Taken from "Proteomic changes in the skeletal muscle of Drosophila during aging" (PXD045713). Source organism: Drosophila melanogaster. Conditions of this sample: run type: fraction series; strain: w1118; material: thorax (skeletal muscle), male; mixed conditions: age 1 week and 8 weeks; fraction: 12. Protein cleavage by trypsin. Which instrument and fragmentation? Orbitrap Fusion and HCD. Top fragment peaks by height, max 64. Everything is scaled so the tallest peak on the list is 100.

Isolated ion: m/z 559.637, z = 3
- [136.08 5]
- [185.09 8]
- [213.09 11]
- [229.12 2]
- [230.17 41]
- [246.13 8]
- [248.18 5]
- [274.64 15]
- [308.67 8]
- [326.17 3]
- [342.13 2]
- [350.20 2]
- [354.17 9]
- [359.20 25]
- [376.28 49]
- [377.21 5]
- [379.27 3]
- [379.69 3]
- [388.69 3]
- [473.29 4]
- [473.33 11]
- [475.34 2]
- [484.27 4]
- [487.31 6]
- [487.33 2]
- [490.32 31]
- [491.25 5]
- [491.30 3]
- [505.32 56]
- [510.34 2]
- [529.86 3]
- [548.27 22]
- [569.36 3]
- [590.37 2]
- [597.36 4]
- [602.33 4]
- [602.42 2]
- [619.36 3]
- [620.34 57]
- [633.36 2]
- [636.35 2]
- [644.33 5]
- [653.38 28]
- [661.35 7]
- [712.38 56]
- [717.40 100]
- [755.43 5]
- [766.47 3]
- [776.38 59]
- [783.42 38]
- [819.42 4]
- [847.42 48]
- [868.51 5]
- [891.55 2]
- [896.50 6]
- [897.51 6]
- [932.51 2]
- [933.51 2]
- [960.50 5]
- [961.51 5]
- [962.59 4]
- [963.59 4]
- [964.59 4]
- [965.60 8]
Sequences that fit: {"[+229.1629]-M[+15.9949]NGLDAIPDEK[+229.1629]": 0.99}
Mods: a TMT 6/10/11-plex tag on the N-terminus, oxidation on M1 and a TMT 6/10/11-plex tag on K11 | Chemical formula: C66[13C]8H123N15[15N]2O24S | Share of listed intensity explained: 77% | Bonds covered: 10 of 10 | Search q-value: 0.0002 | Precursor neutral mass: 1675.889 Da
Peaks accounted for: y4 (717.40) | b5 (776.38) | y3 (620.34) | b5-CH4SO (712.38) | y2 (505.32) | y1 (376.28) | b6 (847.42) | whole tag (230.17) | b6-CH4SO (783.42) | y4²⁺ (359.20) | b3 (548.27) | internal PD (213.09) | internal PD-CO (185.09) | b4 (661.35) | b7-CH4SO isotope (897.51) | b7-CH4SO (896.50) | y2-H2O (487.31) | b7 isotope (961.51) | b2 (491.25) | b7 (960.50) | b1 (377.21) | b4-NH3 (644.33) | a6 (819.42) | b3-CH4SO (484.27) | y3-H2O (602.33) | b4-CH4SO (597.36) | internal IPD (326.17) | y4-H2O²⁺ (350.20) | a4 (633.36) | internal LD (229.12) | internal PDE (342.13) | a7 isotope (933.51) | a7 (932.51)